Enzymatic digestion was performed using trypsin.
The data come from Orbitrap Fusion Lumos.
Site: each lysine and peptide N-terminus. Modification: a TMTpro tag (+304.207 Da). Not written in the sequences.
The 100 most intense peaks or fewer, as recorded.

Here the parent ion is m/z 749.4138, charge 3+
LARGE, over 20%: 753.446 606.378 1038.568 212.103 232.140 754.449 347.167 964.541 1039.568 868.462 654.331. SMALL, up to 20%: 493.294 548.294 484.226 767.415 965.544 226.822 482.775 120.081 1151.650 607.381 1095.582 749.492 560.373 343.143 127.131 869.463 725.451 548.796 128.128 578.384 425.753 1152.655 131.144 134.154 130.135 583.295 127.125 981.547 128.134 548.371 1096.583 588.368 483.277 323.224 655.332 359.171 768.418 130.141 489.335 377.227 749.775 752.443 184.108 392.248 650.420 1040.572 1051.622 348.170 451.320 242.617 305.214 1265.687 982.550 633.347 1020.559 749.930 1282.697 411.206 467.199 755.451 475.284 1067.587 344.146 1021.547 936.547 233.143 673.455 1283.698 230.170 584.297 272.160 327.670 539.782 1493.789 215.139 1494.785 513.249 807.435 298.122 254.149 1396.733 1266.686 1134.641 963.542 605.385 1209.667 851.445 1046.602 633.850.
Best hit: STIFPNMIGLTIAVHN(deam)GR
Probability correct: 99%
PTMs: deamidation on N16 | Formula: C94[13C]7H165N25[15N]2O28S | Calculated mass: 2245.2214 Da | Mass error: -0.8 ppm | Explained intensity: 83% | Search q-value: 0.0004 | Precursor neutral mass: 2245.220 Da | Stretches of unproven order: G17-R18
What each peak is: b4 at 753.446; b3 at 606.378; y10 at 1038.568; PN internal at 212.103; y2 at 232.140; b4 isotope at 754.449; y3 at 347.167; b6 at 964.541; y10 isotope at 1039.568; y8 at 868.462; y6 at 654.331; b2 at 493.294; y4 at 484.226; y7 at 767.415; b6 isotope at 965.544; imm(F) at 120.081; y11 at 1151.650; b3 isotope at 607.381; b7 at 1095.582; PNM internal at 343.143; reporter at 127.131; y8 isotope at 869.463; a4 at 725.451; reporter at 128.128; a3 at 578.384; y11 isotope at 1152.655; reporter at 131.144; reporter at 134.154; reporter at 130.135; y5 at 583.295; reporter at 127.125; y9 at 981.547; reporter at 128.134; b7 isotope at 1096.583; b3-H2O at 588.368; y6 isotope at 655.332; FPN internal at 359.171; y7 isotope at 768.418; reporter at 130.141; PN-CO internal at 184.108; b1 at 392.248; y10 2nd isotope at 1040.572; y3 isotope at 348.170; y4++ at 242.617; cleaved tag at 305.214; b9 at 1265.687; y9 isotope at 982.550; y10-H2O at 1020.559; y12 at 1282.697; y4-NH3 at 467.199; b4 2nd isotope at 755.451; b2-H2O at 475.284; a7 at 1067.587; PNM internal isotope at 344.146; y10-NH3 at 1021.547; a6 at 936.547; y2 isotope at 233.143; y12 isotope at 1283.698; y5 isotope at 584.297; GLT internal at 272.160; y6++ at 327.670; y14 at 1493.789; TI internal at 215.139; y14 isotope at 1494.785; PNMIG internal at 513.249; GLT-H2O internal at 254.149; y13 at 1396.733; b9 isotope at 1266.686